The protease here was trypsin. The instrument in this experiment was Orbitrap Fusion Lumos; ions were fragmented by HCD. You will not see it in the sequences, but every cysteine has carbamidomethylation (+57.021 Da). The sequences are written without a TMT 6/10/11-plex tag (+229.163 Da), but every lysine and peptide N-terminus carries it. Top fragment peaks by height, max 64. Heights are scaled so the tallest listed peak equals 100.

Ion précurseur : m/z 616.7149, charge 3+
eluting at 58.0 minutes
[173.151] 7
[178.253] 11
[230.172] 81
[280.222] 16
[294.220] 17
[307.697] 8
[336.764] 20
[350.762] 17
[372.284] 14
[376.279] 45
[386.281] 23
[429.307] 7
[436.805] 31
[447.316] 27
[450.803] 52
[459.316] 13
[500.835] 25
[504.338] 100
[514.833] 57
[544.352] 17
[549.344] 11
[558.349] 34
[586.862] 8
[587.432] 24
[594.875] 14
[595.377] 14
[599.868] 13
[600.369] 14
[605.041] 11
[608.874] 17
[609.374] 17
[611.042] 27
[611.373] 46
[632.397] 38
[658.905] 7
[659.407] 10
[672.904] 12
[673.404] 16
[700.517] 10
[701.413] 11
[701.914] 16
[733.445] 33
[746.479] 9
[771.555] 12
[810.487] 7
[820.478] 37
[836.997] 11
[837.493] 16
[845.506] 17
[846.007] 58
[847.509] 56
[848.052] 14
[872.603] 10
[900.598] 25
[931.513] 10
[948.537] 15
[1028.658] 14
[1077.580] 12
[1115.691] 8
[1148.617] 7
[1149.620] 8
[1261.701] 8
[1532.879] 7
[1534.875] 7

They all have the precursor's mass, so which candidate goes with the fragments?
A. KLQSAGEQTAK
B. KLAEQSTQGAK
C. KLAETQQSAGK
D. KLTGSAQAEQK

KLAEQSTQGAK, option B. The matched b and y ions number 10 for A, 25 for B, 15 for C and 9 for D.

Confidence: 0.99
Ion assignments:
* 230.172 = cleaved tag
* 294.220 = b1++
* 350.762 = b2++
* 376.279 = y1
* 386.281 = b3++
* 429.307 = y2-H2O
* 447.316 = y2
* 450.803 = b4++
* 504.338 = y3
* 514.833 = b5++
* 549.344 = b6-H2O++
* 558.349 = b6++
* 587.432 = b1
* 599.868 = b7-H2O++
* 600.369 = b7-H2O++ iso1
* 608.874 = b7++
* 609.374 = b7++ iso1
* 611.042 = precursor-NH3+++
* 611.373 = precursor-NH3+++ iso1
* 632.397 = y4
* 672.904 = b8++
* 673.404 = b8++ iso1
* 700.517 = b2
* 701.413 = b9++
* 701.914 = b9++ iso1
* 733.445 = y5
* 771.555 = b3
* 820.478 = y6
* 872.603 = a4
* 900.598 = b4
* 931.513 = y7-NH3
* 948.537 = y7
* 1028.658 = b5
* 1077.580 = y8
* 1115.691 = b6
* 1148.617 = y9
* 1149.620 = y9 iso1
* 1261.701 = y10